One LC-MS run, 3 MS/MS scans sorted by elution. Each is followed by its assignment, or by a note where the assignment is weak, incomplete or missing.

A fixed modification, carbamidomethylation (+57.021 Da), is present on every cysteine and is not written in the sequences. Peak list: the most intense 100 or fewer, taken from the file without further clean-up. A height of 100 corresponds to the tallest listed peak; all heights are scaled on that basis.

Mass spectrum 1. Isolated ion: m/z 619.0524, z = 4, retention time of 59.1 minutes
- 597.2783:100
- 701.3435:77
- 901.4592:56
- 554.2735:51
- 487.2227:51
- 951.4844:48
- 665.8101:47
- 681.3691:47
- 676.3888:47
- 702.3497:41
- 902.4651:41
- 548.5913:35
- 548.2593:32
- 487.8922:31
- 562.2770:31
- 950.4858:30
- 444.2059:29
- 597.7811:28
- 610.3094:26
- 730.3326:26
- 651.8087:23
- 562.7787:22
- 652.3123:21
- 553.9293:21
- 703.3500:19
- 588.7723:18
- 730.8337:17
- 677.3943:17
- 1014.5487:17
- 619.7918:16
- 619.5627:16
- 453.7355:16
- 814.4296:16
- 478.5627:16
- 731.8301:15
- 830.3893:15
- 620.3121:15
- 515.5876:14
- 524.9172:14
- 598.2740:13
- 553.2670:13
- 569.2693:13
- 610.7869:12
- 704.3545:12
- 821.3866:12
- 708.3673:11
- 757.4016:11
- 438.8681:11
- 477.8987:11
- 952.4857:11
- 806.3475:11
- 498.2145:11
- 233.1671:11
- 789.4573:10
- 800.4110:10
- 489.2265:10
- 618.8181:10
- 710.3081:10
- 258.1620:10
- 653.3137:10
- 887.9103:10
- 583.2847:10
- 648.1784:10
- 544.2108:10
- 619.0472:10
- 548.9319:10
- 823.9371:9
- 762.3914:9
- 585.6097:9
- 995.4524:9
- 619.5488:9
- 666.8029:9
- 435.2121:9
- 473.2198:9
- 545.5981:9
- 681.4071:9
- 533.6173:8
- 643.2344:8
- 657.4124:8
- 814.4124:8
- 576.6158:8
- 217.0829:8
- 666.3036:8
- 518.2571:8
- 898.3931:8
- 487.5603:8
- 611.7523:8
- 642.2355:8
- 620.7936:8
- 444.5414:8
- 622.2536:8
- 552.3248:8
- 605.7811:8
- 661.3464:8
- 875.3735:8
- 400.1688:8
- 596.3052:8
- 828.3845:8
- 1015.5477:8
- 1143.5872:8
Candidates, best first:
#1 RLPNAEHSCAGHEISLFFTMR | 50%
#2 RLPNAEHSCAGHEISIFFTMR | 50%
I/L variants: identical fragment masses.
Assigned peaks for the first candidate:
- 554.27: y4
- 701.34: y5
- 814.43: y6
- 901.46: y7
- 1014.55: y8
- 1143.59: y9
- 828.38: y14^2
- 598.27: y15^3
- 552.32: b5
- 681.37: b6
- 597.28: b11^2
- 665.81: b12^2
- 444.21: b12^3
- 730.33: b13^2
- 487.22: b13^3
- 524.92: b14^3
- 830.39: b15^2
- 553.93: b15^3
- 887.91: y15-H2O^2
- 800.41: b7-H2O
- 588.77: b11-NH3^2
- 821.39: b15-H2O^2
- 444.54: b12^3 13C
- 487.56: b13^3 13C
- 597.78: b11^2 13C
- 702.35: y5 13C
- 703.35: y5 13C2
- 704.35: y5 13C3
- 730.83: b13^2 13C
- 902.47: y7 13C
- 1015.55: y8 13C

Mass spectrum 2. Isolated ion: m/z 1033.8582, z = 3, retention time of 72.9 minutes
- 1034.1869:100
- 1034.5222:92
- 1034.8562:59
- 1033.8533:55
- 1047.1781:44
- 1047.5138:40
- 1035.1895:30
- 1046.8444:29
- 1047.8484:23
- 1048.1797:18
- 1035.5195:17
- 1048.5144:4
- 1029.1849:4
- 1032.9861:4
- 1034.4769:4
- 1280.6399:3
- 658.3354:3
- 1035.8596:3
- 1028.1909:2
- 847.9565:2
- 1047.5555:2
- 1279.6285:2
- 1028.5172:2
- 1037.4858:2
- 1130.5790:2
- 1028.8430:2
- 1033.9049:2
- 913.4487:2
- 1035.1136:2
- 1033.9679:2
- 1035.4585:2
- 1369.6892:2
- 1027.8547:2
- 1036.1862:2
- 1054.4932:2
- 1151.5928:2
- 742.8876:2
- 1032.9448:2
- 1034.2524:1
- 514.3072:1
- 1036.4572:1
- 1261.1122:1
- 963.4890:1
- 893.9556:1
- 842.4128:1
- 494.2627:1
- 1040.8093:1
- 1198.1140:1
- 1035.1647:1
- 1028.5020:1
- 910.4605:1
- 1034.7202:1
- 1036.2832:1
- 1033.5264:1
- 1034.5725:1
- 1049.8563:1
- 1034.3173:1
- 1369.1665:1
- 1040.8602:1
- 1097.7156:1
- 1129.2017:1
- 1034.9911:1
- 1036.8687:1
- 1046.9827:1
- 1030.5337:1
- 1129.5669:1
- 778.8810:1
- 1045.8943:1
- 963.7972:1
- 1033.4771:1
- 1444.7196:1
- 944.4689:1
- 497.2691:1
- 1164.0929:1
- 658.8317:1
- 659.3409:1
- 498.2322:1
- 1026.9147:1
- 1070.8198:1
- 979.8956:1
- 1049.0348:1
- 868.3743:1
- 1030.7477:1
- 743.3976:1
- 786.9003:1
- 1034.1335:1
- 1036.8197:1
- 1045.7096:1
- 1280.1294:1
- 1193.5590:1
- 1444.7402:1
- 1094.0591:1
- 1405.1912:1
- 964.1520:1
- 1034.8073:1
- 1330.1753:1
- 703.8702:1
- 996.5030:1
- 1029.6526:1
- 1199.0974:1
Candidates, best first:
#1 NVGTAVYHAQYNSPIGLYSDDKVLEAFK | 90%
Assigned peaks:
- 494.26: y4
- 1151.59: y10
- 742.89: y13^2
- 847.96: y15^2
- 1094.06: y19^2
- 1198.11: y21^2
- 1279.63: y22^2
- 842.41: b8
- 913.45: b9
- 1047.56: y9-NH3
- 1027.85: precursor-H2O^3
- 1033.85: precursor^3
- 1028.19: precursor-H2O^3 13C
- 1028.52: precursor-H2O^3 13C2
- 1028.84: precursor-H2O^3 13C3
- 1280.13: y22^2 13C

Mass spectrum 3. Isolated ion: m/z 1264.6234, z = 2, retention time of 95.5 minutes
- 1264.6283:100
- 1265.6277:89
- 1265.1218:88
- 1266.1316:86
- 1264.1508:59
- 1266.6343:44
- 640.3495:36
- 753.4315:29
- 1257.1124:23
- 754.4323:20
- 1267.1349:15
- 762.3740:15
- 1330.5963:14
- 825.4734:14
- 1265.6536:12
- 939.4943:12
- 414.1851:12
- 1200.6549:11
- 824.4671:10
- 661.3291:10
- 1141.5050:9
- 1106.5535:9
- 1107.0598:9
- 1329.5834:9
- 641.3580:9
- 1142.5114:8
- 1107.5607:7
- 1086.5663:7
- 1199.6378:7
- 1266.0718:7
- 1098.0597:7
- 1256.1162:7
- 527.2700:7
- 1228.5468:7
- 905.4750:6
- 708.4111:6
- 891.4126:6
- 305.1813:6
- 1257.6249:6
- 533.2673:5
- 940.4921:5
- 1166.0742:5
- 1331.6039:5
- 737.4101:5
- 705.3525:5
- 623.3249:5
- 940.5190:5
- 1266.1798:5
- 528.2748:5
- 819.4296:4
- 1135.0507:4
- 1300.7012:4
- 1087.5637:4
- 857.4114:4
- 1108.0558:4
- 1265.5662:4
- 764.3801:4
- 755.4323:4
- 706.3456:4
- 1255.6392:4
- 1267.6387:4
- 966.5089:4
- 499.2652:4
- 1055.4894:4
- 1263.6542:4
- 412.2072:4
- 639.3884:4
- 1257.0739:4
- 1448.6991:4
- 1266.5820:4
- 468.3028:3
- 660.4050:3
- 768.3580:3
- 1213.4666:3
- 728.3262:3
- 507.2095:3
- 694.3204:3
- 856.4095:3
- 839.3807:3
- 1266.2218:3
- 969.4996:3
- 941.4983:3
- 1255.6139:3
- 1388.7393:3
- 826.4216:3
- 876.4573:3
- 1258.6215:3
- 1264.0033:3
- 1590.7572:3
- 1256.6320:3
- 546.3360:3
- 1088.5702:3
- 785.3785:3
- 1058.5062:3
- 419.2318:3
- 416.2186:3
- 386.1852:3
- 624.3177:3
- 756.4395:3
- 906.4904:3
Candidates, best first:
#1 MANPLLLADFLTSSYETQNNASK | 99%
Assigned peaks:
- 305.18: y3
- 419.23: y4
- 533.27: y5
- 661.33: y6
- 762.37: y7
- 891.41: y8
- 1141.51: y10
- 1228.55: y11
- 1329.58: y12
- 1106.55: y20^2
- 414.19: b4
- 527.27: b5
- 640.35: b6
- 753.43: b7
- 824.47: b8
- 939.49: b9
- 1086.57: b10
- 1199.64: b11
- 1300.70: b12
- 1098.06: y20-NH3^2
- 623.32: b6-NH3
- 386.19: a4
- 1255.61: precursor-H2O^2
- 1256.12: precursor-NH3^2
- 528.27: b5 13C
- 641.36: b6 13C
- 754.43: b7 13C
- 755.43: b7 13C2
- 756.44: b7 13C3
- 940.49: b9 13C
- 941.50: b9 13C2
- 1087.56: b10 13C
- 1088.57: b10 13C2
- 1107.06: y20^2 13C
- 1107.56: y20^2 13C2
- 1108.06: y20^2 13C3
- 1142.51: y10 13C
- 1330.60: y12 13C
- 1331.60: y12 13C2

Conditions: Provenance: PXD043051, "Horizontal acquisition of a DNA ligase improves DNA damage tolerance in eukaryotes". Species sampled: Adineta vaga. Bdelloid rotifer Adineta vaga was exposed to X-ray radiation and its soluble proteome was compared with non-irradiated animals at several times after irradiation. The aim was to find proteins induced by ionizing radiation, such as a horizontally acquired DNA ligase. Conditions of this sample: material: whole animal soluble protein extract. Digestion was done with trypsin. Mass spectrometer: timsTOF Pro.